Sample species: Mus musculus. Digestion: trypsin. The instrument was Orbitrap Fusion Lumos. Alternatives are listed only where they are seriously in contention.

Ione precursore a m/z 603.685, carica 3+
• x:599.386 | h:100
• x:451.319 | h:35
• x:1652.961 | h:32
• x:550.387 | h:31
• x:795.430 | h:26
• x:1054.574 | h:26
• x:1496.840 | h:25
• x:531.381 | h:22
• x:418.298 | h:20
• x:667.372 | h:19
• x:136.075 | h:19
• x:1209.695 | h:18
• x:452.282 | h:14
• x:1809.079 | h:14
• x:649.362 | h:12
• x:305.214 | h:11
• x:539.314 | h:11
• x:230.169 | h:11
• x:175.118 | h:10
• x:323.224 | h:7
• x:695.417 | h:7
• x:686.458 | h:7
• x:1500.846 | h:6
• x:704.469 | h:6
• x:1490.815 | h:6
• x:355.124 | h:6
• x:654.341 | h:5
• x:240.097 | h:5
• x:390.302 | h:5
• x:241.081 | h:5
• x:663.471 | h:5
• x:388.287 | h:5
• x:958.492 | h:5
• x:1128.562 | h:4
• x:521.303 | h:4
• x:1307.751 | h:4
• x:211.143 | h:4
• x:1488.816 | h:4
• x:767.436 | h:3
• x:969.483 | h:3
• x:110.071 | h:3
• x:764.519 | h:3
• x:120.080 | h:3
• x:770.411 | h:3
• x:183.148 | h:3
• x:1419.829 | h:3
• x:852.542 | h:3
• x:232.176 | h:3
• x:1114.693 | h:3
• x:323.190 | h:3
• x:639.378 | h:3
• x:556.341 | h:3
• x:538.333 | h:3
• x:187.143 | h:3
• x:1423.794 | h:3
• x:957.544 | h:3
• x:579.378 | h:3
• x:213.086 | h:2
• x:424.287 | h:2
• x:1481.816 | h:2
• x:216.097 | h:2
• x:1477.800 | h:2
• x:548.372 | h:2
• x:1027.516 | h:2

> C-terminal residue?
Residue: lysine (K).

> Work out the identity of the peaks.
y1+ +K(tmtpro) at 451.319, y2+ +V at 550.387, y3+ +I at 663.471, y4+ +T at 764.519, b1+ +(tmtpro)-F at 452.282, b2+ +S at 539.314, b3+ +Q at 667.372, b4+ +Q at 795.430, b5+ +Y at 958.492, b2-H2O+ at 521.303, b3-H2O+ at 649.362, b6-H2O+ at 1027.516, b7-H2O+ at 1128.562, a1+ at 424.287, a3+ at 639.378, a4+ at 767.436, imm. F at 120.080, imm. Y at 136.075, intact tag at 305.214

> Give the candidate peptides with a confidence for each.
  (tmtpro)-FSQQYSTIVK(tmtpro)	99%

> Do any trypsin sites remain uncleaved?
Missed cleavages: none.

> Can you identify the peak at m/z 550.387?
The peak at m/z 550.387 is y2+: the last 2 residues (VK), charge 1+.

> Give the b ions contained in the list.
b1, b2, b3, b4 and b5.